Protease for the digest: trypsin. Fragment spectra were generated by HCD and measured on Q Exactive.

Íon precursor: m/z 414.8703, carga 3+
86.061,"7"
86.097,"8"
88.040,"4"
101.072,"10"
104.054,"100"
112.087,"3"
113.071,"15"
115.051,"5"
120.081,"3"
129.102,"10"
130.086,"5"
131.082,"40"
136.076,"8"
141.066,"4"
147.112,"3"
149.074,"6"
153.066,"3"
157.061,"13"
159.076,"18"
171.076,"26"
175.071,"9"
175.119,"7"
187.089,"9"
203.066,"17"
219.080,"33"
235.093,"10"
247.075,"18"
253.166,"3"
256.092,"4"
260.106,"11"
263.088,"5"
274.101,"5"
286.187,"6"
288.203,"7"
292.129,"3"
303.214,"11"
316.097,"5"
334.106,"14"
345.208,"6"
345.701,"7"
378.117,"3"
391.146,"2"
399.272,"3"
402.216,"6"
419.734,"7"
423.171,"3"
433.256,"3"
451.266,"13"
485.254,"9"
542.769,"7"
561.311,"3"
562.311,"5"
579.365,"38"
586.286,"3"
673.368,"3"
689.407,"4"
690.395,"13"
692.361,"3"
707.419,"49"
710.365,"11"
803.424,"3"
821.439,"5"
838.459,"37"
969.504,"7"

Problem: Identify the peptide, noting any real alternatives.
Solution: ASDMMQYLRK
Conf.: 99%

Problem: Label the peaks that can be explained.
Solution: immonium L/I 86.10, immonium D 88.04, immonium Q 101.07, immonium M 104.05, immonium R-NH3 112.09, y1-H2O 129.10, y1-NH3 130.09, a2 131.08, immonium Y 136.08, b2-H2O 141.07, y1 147.11, b2 159.08, int(SD-CO) 175.07, int(SD) 203.07, int(DM-CO) 219.08, int(MM-CO) 235.09, int(DM) 247.08, b3-H2O 256.09, int(MQ) 260.11, int(MM) 263.09, b3 274.10, y2-NH3 286.19, int(QY) 292.13, y2 303.21, int(SDM-H2O) 316.10, int(SDM) 334.11, y5-NH3^2 345.70, int(DMM) 378.12, int(MMQ) 391.15, y3-NH3 399.27, y6^2 419.73, int(MQY) 423.17, int(YLR) 433.26, y7^2 485.25, y8^2 542.77, int(QYLR) 561.31, y4 579.37, y9^2 586.29, y5-NH3 690.40, y5 707.42, y6-NH3 821.44, y6 838.46, y7 969.50

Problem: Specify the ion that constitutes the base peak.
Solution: The ion at m/z 104.054 is immonium M, corresponding to the immonium ion of methionine.

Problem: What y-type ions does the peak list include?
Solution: y1, y2, y4, y5, y6, y7, y8 and y9.

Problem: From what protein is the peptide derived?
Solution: Profilin (LOC123728780, A0ABM3DFU5), residues 131 to 140; it is shared, with other genes numbering 1.